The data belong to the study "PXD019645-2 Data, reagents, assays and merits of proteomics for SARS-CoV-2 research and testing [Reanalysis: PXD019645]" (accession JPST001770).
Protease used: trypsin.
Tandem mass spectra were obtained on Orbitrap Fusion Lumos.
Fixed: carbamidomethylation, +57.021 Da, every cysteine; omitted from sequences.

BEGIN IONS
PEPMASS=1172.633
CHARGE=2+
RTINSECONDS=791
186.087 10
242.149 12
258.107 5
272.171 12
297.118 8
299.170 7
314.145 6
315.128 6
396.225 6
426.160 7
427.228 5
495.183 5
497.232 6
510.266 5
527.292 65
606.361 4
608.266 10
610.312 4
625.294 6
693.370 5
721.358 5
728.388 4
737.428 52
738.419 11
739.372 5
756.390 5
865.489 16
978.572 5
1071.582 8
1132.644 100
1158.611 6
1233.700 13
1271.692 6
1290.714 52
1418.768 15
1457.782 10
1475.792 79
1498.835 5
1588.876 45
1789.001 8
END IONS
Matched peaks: {"int(QG)": 186.09, "b2": 242.15, "int(QE)": 258.11, "y2": 272.17, "int(GQE-H2O)": 297.12, "b3": 299.17, "int(QGQ)": 314.15, "int(GQE)": 315.13, "int(PGLQ)": 396.23, "b4": 427.23, "y5-NH3": 510.27, "y5": 527.29, "int(PGLQPL)": 606.36, "b6-H2O": 625.29, "a7": 728.39, "y7": 737.43, "b7": 756.39, "y8": 865.49, "y9": 978.57, "y11": 1132.64, "y12": 1233.70, "y13": 1290.71, "y14": 1418.77, "y15-H2O": 1457.78, "y15": 1475.79, "y16": 1588.88, "y18": 1789.00}
Likeliest peptide: LQGQESILGQGTPGLQPLPGTPR [high]
Formula: C102H170N30O33; Cleavages seen: 15 of 22; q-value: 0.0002; Precursor neutral mass: 2343.251 Da; Residues the ladder does not order: L1-Q2, S6-I7, P13-G14, P17-L18, P19-T21, P22-R23